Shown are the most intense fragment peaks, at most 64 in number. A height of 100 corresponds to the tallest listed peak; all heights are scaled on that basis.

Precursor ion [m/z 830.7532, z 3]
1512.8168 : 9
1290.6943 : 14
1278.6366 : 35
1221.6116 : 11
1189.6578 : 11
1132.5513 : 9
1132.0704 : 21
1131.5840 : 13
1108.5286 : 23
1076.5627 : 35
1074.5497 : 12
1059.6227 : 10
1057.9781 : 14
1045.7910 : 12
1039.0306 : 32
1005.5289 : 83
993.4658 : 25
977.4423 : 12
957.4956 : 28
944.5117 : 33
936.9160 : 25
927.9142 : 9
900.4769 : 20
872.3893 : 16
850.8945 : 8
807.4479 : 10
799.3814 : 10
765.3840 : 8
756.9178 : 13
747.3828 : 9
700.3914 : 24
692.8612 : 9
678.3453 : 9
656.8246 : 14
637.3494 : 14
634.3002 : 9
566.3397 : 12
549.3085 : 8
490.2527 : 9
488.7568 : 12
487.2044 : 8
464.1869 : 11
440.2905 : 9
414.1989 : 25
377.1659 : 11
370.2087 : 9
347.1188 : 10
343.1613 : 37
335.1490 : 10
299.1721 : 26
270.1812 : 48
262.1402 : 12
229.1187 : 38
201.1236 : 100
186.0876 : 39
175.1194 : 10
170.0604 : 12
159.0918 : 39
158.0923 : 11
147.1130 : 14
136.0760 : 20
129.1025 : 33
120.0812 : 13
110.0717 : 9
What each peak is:
  147.1130 y1 +K
  262.1402 y2 +D
  377.1659 y3 +D
  490.2527 y4 +I
  700.3914 y6 +PI
  944.5117 y8 +PF
  756.9178 y13²⁺
  807.4479 y14²⁺ +T
  900.4769 y16²⁺ +GE
  957.4956 y17²⁺ +N
  1039.0306 y18²⁺ +Y
  1074.5497 y19²⁺ +A
  229.1187 b2 +DI
  343.1613 b3 +N
  414.1989 b4 +A
  129.1025 y1-H2O
  201.1236 a2
  299.1721 internal INA
  120.0812 imm(F)
  136.0760 imm(Y)
Peptide matches:
- DINAYNGETPTEKLPFPIIDDK	0.99
Mods: none; Chemical formula: C112H172N26O38; Calculated mass: 2489.2326 Da; Source protein: Peroxiredoxin-6 (Prdx6, O08709); Residues: 85-106; Stretches of unproven order: D1-I2, G7-E8, P10-L14, P15-F16, P17-I18
Further peaks fit a co-eluting peptide: GVLLGIDDLQTNQFK (2+, m/z 830.95): b3 270.1812, b5 440.2905, y9 1108.5286, y10 1221.6116, y11 1278.6366

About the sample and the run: The material is from Mus musculus. Sample conditions: genotype: wild type; health: healthy. Enzyme: trypsin. Instrument: Q Exactive HF-X, HCD.